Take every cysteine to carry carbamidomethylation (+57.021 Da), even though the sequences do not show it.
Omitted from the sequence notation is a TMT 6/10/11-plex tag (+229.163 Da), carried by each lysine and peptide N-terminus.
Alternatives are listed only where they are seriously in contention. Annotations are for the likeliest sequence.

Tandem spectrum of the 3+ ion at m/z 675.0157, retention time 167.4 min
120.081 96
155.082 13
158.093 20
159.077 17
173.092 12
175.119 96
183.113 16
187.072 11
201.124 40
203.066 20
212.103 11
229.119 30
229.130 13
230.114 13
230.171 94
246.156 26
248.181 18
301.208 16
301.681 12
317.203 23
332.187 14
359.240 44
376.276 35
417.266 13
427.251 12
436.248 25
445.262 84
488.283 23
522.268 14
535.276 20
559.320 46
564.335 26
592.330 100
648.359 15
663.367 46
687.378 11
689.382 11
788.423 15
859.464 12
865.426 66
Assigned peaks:
  175.119 y1 +R
  246.156 y2 +A
  359.240 y3 +L
  488.283 y4 +E
  559.320 y5 +A
  687.378 y6 +Q
  788.423 y7 +T
  859.464 y8 +A
  317.203 b1 +S
  445.262 b2 +Q
  592.330 b3 +F
  663.367 b4 +A
  865.426 b6 +SD
  158.093 y1-NH3
  229.130 y2-NH3
  427.251 b2-H2O
  417.266 a2
  564.335 a3
  155.082 internal-AT-H2O
  159.077 internal-AS
  173.092 internal-AT
  187.072 internal-DA
  201.124 internal-DL-CO
  203.066 internal-SD
  212.103 internal-TQ-H2O
  229.119 internal-DL
  230.114 internal-TQ
  120.081 imm(F)
  230.171 intact tag
Sequences that fit:
  SQFASDLDAATQAELAR (confidence 99%)
Monoisotopic mass: 2022.0221 Da; Share of listed intensity explained: 84%; Cleavages seen: 13 of 16; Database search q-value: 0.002; Order not fixed by the main ion series: S5-D6, L7-A9

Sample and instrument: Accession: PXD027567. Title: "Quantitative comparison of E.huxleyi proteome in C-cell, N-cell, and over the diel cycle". The origin of the sample is Emiliania huxleyi. The protease here was trypsin. Setup: Q Exactive HF, HCD.